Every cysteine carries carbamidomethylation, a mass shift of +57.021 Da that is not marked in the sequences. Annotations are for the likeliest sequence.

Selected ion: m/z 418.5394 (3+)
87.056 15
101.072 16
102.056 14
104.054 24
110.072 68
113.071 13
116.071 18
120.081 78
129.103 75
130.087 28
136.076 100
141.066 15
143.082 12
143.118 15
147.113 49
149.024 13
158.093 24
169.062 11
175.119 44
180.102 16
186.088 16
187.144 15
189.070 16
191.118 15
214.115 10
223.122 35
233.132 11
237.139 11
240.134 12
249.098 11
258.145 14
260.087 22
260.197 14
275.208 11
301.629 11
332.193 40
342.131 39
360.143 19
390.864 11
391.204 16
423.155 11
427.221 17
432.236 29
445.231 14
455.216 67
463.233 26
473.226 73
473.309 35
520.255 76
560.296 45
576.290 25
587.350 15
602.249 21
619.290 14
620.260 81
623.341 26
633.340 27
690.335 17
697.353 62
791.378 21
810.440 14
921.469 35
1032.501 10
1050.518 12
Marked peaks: 175.119 [y1]; 432.236 [y3]; 560.296 [y4]; 697.353 [y5]; 810.440 [y6]; 186.088 [b2]; 921.469 [y7-H2O]; 1050.518 [y8-H2O]; 169.062 [b2-NH3]; 87.056 [a1]; 158.093 [a2]; 101.072 [imm Q]; 102.056 [imm E]; 110.072 [imm H]
Top candidate: NAEELHQAWR - 99%
Elemental formula: C54H80N18O17; Theoretical neutral mass: 1252.5949 Da; Error: +1.2 ppm; Backbone bonds with an ion: 6 of 9; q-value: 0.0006; From protein: NADP-dependent oxidoreductase domain-containing protein (SMACR_02438, A0A8S8ZTM0); Position in protein: 144-153; Species: Sordaria macrospora; Precursor neutral mass: 1252.596 Da

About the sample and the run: Taxonomy: Sordaria macrospora. The study establishes TurboID-based proximity labeling (BioID) in the filamentous fungus Sordaria macrospora, using the STRIPAK complex interactor SCI1 as bait. Four biological replicates of a deletion strain complemented with SCI1-TurboID and four of a control strain expressing free TurboID were biotin-boosted, and biotinylated proteins were affinity-enriched and quantified label-free. Experimental condition: material: mycelium; medium: Sordaria Westergaard's medium with 50 nM biotin and 40 mg/L arginine; time: 4 days growth; treatment: biotin boost 10 µM, 30 min; extract: biotin affinity purification (Strep-Tactin). Protease: trypsin. What were the spectra measured on? Q Exactive HF. These are deconvoluted peaks, so an ion of higher charge, the precursor included, can appear at its 1+ m/z.